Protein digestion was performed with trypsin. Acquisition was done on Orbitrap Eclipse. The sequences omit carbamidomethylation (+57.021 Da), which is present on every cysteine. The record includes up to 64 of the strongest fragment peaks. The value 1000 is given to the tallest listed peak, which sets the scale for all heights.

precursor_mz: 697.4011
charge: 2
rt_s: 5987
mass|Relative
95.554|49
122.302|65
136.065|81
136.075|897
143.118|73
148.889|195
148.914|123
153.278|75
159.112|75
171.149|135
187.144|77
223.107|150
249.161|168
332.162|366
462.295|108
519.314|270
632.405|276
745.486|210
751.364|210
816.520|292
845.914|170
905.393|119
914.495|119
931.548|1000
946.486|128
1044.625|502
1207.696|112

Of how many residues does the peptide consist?
Its length is 13 residues.

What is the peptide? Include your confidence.
VSYIDAILGTTLK
Chance of being right: 99%
Competing matches: none in contention

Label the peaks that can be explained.
136.075 (immonium Y) | 159.112 (a2) | 332.162 (b3-H2O) | 462.295 (y4) | 519.314 (y5) | 632.405 (y6) | 745.486 (y7) | 816.520 (y8) | 914.495 (b9-H2O) | 931.548 (y9) | 1044.625 (y10) | 1207.696 (y11)

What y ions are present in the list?
y4, y5, y6, y7, y8, y9, y10 and y11.

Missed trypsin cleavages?
It has none.

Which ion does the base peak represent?
m/z 931.548: y9, the last 9 residues (DAILGTTLK), charge 1+.

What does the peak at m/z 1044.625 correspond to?
The m/z 1044.625 peak is y10, meaning the last 10 residues (IDAILGTTLK), charge 1+.